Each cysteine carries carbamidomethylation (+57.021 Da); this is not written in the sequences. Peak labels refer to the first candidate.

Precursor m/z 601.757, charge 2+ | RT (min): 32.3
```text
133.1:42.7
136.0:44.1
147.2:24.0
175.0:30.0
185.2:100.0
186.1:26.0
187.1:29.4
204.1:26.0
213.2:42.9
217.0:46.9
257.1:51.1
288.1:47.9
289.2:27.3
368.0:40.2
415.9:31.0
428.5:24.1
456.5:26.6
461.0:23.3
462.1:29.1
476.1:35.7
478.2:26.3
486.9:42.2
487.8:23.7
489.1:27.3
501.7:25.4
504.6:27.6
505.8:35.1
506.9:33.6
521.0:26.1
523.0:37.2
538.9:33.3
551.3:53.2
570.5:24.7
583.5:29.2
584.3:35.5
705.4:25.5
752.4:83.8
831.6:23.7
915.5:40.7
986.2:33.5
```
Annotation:
  175.0 y1
  551.3 y4
  752.4 y7
  915.5 y8
  986.2 y9
  217.0 b2
  288.1 b3
  136.0 imm Y
Proposed peptide: TDAYGGSFDNR - 99%
Modified residues: none
Monoisotopic mass: 1201.5000 Da
Share of listed intensity explained: 26%
Bond coverage: 5 of 10
Precursor neutral mass: 1201.499 Da
Order not fixed by the main ion series: T1-D2, G5-S7, F8-N10

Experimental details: The enzyme used for digestion was trypsin. MS/MS on Orbitrap Fusion, fragmentation by HCD. Low-resolution MS/MS; allow 0.5 m/z on fragment masses.